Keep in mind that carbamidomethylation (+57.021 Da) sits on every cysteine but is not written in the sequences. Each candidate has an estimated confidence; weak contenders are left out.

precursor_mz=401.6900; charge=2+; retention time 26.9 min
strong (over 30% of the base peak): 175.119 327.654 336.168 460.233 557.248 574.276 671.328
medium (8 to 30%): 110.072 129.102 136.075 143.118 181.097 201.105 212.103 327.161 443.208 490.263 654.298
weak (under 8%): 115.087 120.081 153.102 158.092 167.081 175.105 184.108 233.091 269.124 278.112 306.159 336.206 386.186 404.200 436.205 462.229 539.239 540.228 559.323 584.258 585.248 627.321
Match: MPNGPMR
Confidence: 0.90
Modified residues: none; Calculated monoisotopic mass: 801.3626 Da; Share of listed intensity explained: 73%; Backbone bonds with an ion: 5 of 6; Precursor neutral mass: 801.365 Da
Peak assignments: 158.092 = y1-NH3, 175.119 = y1, 184.108 = internal PN-CO, 201.105 = a2, 212.103 = internal PN, 269.124 = internal PNG, 306.159 = y2, 327.654 = y6-NH3^2, 336.168 = y6^2, 386.186 = y3-NH3, 443.208 = y4-NH3, 460.233 = y4, 557.248 = y5-NH3, 574.276 = y5, 654.298 = y6-NH3, 671.328 = y6

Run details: The sample is from Homo sapiens. Acquired with HCD fragmentation.